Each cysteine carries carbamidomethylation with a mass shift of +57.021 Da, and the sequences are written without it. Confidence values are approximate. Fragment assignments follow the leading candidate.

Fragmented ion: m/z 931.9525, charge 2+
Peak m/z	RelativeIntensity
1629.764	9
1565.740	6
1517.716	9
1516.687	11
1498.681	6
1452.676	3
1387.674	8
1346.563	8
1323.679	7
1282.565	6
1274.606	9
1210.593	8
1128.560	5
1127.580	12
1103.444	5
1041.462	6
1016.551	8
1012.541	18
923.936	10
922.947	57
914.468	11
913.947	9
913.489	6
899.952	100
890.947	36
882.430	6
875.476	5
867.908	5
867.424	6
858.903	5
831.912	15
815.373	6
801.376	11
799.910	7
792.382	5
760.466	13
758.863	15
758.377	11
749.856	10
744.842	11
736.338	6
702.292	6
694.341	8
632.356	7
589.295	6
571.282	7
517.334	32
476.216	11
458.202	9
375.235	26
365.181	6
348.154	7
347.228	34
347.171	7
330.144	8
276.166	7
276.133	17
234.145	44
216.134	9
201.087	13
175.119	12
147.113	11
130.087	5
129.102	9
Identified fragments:
mz,ion
147.113,y1
234.145,y2
347.228,y3
517.334,y5
632.356,y6
760.466,y7
875.476,y8
1012.541,y9
1127.580,y10
1274.606,y11
1387.674,y12
694.341,y12^2
758.377,y13^2
831.912,y14^2
867.424,y15^2
201.087,b2
348.154,b3
476.216,b4
589.295,b5
736.338,b6
1103.444,b9
1346.563,b11
702.292,b12^2
1516.687,b13
1629.764,b14
815.373,b14^2
858.903,b15^2
129.102,y1-H2O
130.087,y1-NH3
216.134,y2-H2O
749.856,y13-NH3^2
799.910,y14-CH4SO^2
330.144,b3-H2O
458.202,b4-H2O
571.282,b5-H2O
1282.565,b11-CH4SO
1452.676,b13-CH4SO
1498.681,b13-H2O
899.952,precursor-CH4SO^2
922.947,precursor-H2O^2
276.133,FQ internal
347.171,AFQ internal
Likeliest peptide: EAFQLM[Oxidation]DHDKDGIISK
Match confidence: 99%
Elemental formula: C80H127N21O28S
Bonds covered: 15 of 15
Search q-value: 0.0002
Species: Psylliodes chrysocephalus
Observed mass: 1861.890 Da
Residues whose order the peaks leave open: none

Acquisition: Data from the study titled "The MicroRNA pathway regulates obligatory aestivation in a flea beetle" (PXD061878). This sample is of Psylliodes chrysocephalus origin. Protease for the digest: trypsin. Spectra from Q Exactive, fragmentation method HCD.